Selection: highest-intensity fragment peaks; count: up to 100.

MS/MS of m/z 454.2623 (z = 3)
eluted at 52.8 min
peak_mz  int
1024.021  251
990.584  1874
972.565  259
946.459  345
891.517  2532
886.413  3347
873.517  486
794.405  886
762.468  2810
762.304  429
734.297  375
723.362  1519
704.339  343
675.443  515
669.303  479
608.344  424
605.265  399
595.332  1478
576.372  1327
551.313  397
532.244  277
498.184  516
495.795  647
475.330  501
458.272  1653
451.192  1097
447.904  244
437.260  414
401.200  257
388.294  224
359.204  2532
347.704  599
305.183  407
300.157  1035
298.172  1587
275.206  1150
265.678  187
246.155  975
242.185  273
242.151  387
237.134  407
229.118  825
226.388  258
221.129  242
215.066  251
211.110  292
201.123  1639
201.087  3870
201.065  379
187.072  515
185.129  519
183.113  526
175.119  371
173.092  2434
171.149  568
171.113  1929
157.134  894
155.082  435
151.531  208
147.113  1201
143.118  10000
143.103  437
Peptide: GIAEVESVTSIKK [99%]
Mods: none
Error: +3.0 ppm
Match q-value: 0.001
Protein: Alpha-1,4 glucan phosphorylase (RvY_15658-1, A0A1D1VVP7)
Residues: 18-30
Organism: Ramazzottius varieornatus
Precursor neutral mass: 1359.765 Da
Ion assignments: 143.12 a2, 147.11 y1, 157.13 internal-IA-CO, 171.11 b2, 173.09 internal-AE-CO, 183.11 internal-VT-H2O, 185.13 internal-IA, 201.09 internal-AE, 201.12 internal-VT, 211.11 internal-EV-H2O, 229.12 internal-EV, 242.15 b3, 242.19 internal-IK, 275.21 y2, 300.16 internal-AEV, 388.29 y3, 437.26 y8-H2O++, 475.33 y4, 495.80 y9++, 551.31 y10-H2O++, 576.37 y5, 675.44 y6, 762.47 y7, 873.52 y8-H2O, 891.52 y8, 972.57 y9-H2O, 990.58 y9

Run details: Species in the dataset: Ramazzottius varieornatus and Hypsibius exemplaris. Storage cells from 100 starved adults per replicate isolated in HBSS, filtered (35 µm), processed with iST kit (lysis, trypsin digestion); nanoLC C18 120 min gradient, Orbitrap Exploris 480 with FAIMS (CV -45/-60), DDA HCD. Sample details: material: storage cells; treatment: starved 48 h. The enzyme used for digestion was trypsin. Setup: Orbitrap Exploris 480, HCD.